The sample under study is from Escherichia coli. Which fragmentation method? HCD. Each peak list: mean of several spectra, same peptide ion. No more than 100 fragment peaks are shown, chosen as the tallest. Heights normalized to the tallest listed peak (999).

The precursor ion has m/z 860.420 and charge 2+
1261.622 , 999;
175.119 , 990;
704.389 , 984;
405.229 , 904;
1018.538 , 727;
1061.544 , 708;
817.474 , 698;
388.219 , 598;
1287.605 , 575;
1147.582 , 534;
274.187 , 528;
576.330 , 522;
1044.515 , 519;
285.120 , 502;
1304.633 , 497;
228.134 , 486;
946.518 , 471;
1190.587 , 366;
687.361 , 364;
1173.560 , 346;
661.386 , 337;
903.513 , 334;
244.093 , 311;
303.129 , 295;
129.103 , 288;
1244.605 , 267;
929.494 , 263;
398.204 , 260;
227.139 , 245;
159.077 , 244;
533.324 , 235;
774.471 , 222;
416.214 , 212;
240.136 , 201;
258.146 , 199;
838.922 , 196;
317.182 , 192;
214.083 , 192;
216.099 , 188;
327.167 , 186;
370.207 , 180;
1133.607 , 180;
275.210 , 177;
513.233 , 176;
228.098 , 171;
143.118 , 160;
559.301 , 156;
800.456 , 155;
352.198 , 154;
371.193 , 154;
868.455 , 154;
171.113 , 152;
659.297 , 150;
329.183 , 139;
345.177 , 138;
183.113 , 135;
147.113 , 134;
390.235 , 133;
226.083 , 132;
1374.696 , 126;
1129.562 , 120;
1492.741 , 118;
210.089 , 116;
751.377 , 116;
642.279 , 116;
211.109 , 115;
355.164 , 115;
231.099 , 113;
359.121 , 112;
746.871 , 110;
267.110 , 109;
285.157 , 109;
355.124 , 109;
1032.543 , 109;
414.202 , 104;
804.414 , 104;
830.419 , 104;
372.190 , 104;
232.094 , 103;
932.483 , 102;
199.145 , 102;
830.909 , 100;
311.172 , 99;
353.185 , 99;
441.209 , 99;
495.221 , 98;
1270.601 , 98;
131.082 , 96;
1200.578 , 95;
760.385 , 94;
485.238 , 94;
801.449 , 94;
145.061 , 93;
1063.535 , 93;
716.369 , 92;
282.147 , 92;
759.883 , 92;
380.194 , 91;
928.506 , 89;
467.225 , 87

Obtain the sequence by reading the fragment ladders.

The precursor appears at m/z 860.420 with charge 2+; its neutral mass is 1718.825 Da.

y ladder from the C-terminus, baseline water + proton = 19.018:
y1 175.119: +156.101 = R
y2 274.187: +99.068 = V
y3 405.229: +131.042 = M
y4 576.330: +171.101 = K(+43.01)
y5 704.389: +128.059 = Q
y6 817.474: +113.085 = L/I
y7 946.518: +129.044 = E
y8 1061.544: +115.026 = D
y9 1190.587: +129.043 = E
y10 1304.633: +114.046 = N
Mass difference, last y ion to MH+: 415.20 = unidentified residues

b fragments, read from the N-terminus, starting with one proton (1.007):
b2 159.077: +158.070 = a gap that fits A + S, or G + T (order open)
b4 303.129: +144.052 = a gap that fits G + S (order open)
b5 416.214: +113.085 = L/I
b7 659.297: +243.083 = a gap that fits D + Q, or E + N, or G + W (order open)

What the steps support is <158.070><144.052>LNEDELQK(carb)MVR; they leave the rest open. L stands for leucine or isoleucine, which have the same mass.

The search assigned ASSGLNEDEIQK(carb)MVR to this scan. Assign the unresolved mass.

158.070 Da is AS, whose residues add up to 158.069.
144.052 Da is SG, whose residues add up to 144.053.
Its calculated mass is 1718.826 Da, and the precursor gives 1718.825.

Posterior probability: 0.99
Fragment matches:
y1+ 175.119
y5+ 704.389
y3+ 405.229
y8+ 1061.544
y6+ 817.474
a5+ 388.219
y10-NH3+ 1287.605
y2+ 274.187
y4+ 576.330
y8-NH3+ 1044.515
b4-H2O+ 285.120
y10+ 1304.633
int. LN 228.134
y7+ 946.518
y9+ 1190.587
y5-NH3+ 687.361
y9-NH3+ 1173.560
int. NE 244.093
b4+ 303.129
y7-NH3+ 929.494
b5-H2O+ 398.204
b2+ 159.077
b5+ 416.214
int. SGL-H2O 240.136
int. SGL 258.146
int. SSG-H2O 214.083
int. NE-CO 216.099
b6-NH3+ 513.233
b3-H2O+ 228.098
int. GL-CO 143.118
y4-NH3+ 559.301
int. EIQ 371.193
int. GL 171.113
b7+ 659.297
int. SSGL 345.177
int. NE-H2O 226.083
b7-NH3+ 642.279
int. NED 359.121
int. GLN 285.157
int. GLNE 414.202
int. SGLN 372.190
int. SSG 232.094
int. EIQ-H2O 353.185
a2+ 131.082
int. SG 145.061
y7-H2O+ 928.506